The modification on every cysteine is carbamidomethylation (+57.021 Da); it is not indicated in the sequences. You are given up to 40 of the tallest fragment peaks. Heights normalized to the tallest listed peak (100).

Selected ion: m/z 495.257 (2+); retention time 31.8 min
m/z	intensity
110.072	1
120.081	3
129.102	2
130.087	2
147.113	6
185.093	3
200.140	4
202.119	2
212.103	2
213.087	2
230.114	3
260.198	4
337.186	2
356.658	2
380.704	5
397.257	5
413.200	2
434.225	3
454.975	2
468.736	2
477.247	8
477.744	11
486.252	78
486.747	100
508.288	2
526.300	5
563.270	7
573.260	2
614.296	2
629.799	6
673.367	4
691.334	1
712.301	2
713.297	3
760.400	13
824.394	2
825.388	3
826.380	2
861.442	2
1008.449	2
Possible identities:
- QTSFEHLK	0.99
Molecular formula: C44H68N12O14
Share of listed intensity explained: 82%
Source protein: Putative protein-lysine deacylase ABHD14B (ABHD14B, Q96IU4)
Taxon: Homo sapiens
Measured neutral mass: 988.499 Da
Residues the ladder does not order: none
Fragment ions:
immonium H 110.072
immonium F 120.081
y1-H2O 129.102
y1-NH3 130.087
y1 147.113
a2 202.119
b2-H2O 212.103
b2-NH3 213.087
b2 230.114
y2 260.198
y5^2 337.186
b6-H2O^2 356.658
y6^2 380.704
y3 397.257
b7-H2O^2 413.200
parent-H2O^2 486.252
parent-NH3^2 486.747
y4-H2O 508.288
y4 526.300
y5 673.367
b6-H2O 712.301
b6-NH3 713.297
y6 760.400
b7-H2O 825.388
b7-NH3 826.380
y7 861.442

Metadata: The sample derives from Homo sapiens. Fragmentation was done with HCD.